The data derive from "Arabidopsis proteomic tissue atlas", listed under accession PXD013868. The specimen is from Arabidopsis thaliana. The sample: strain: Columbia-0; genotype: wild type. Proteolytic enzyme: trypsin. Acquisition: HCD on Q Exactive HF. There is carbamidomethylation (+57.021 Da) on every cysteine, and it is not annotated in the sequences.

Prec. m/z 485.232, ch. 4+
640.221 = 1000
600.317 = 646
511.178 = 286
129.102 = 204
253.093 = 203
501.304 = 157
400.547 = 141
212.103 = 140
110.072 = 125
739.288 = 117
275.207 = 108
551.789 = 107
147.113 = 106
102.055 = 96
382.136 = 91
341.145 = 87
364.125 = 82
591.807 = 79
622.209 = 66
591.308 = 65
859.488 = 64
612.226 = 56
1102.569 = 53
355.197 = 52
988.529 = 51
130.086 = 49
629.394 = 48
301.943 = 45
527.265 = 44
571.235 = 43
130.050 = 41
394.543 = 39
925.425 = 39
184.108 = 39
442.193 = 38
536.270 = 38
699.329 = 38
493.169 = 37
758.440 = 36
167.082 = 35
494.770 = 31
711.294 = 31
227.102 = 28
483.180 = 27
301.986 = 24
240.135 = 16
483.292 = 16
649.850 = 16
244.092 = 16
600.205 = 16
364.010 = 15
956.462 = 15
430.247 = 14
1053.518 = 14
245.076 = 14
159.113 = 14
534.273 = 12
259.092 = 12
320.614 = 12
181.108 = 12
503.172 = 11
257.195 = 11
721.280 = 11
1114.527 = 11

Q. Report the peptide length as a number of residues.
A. 16 amino acid residues.

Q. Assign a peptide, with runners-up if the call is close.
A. HDEEEVPNETEKPEKK
Estimated probability: 99%

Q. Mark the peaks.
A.
147.113  y1
275.207  y2
501.304  y4
629.394  y5
758.440  y6
859.488  y7
430.247  y7(2+)
988.529  y8
494.770  y8(2+)
1102.569  y9
551.789  y9(2+)
600.317  y10(2+)
400.547  y10(3+)
649.850  y11(2+)
253.093  b2
382.136  b3
511.178  b4
640.221  b5
320.614  b5(2+)
739.288  b6
129.102  y1-H2O
130.086  y1-NH3
257.195  y2-H2O
483.292  y4-H2O
591.308  y10-H2O(2+)
591.807  y10-NH3(2+)
364.125  b3-H2O
493.169  b4-H2O
622.209  b5-H2O
721.280  b6-H2O
483.180  a4
612.226  a5
711.294  a6
184.108  int PN-CO
212.103  int PN
227.102  int PE
244.092  int NE
245.076  int DE
259.092  int EE
341.145  int PNE
355.197  int EKP
442.193  int PNET
571.235  int PNETE
699.329  int PNETEK
102.055  Imm-E
110.072  Imm-H

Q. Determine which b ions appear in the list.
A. b2, b3, b4, b5 and b6.

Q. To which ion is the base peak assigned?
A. m/z 640.221 = b5; the first 5 residues (HDEEE), charge 1+.

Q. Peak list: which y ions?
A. y1, y2, y4, y5, y6, y7, y8, y9, y10 and y11.